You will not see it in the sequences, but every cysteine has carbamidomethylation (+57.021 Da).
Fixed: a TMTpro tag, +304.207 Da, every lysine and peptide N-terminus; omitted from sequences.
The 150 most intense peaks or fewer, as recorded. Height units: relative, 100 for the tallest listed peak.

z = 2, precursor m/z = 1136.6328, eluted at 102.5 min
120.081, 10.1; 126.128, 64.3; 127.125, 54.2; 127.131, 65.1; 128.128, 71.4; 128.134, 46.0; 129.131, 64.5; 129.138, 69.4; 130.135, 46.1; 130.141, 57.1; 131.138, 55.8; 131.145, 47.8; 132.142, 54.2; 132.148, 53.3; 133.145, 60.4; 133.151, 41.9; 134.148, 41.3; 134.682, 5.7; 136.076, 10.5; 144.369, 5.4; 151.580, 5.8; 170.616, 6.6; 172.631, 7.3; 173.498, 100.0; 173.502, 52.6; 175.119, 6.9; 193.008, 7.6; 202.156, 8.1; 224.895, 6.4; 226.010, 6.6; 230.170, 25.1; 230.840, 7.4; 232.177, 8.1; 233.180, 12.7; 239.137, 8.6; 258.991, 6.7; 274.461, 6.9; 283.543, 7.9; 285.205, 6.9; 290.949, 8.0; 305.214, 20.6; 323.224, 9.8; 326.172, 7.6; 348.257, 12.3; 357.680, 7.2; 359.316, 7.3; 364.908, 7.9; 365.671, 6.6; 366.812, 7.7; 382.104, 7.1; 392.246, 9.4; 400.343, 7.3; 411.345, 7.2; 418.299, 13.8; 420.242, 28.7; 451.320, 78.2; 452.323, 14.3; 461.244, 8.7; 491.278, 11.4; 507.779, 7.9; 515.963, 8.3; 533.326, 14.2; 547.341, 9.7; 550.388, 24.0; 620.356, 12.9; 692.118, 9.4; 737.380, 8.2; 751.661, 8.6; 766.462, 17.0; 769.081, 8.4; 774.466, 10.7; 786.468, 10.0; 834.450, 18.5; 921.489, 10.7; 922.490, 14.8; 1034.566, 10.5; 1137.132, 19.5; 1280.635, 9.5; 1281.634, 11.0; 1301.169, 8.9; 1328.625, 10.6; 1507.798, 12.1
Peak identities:
451.320 → y1
550.388 → y2
766.462 → y4
420.242 → b1
533.326 → b2
620.356 → b3
834.450 → b5
921.489 → b6
1034.566 → b7
1280.635 → b9
392.246 → a1
305.214 → tag ion
126.128 → tag reporter
127.125 → tag reporter
127.131 → tag reporter
128.128 → tag reporter
128.134 → tag reporter
129.131 → tag reporter
129.138 → tag reporter
130.135 → tag reporter
130.141 → tag reporter
131.138 → tag reporter
131.145 → tag reporter
132.142 → tag reporter
132.148 → tag reporter
133.145 → tag reporter
133.151 → tag reporter
134.148 → tag reporter
452.323 → y1 M+1
1281.634 → b9 M+1
Candidate: DLSVDSLMDILSEVK
Match confidence: 99%
Not ruled out: none
PTMs: only the fixed ones | Formula: C87[13C]14H172N18[15N]4O33S | Error: -0.8 ppm | Explained intensity: 66% | Taxon: Rattus norvegicus | Observed mass: 2271.251 Da

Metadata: The sample comes from Rattus norvegicus. Sample details: material: whole brain. enzyme=trypsin. Spectra were acquired by HCD fragmentation; the instrument was Orbitrap Fusion.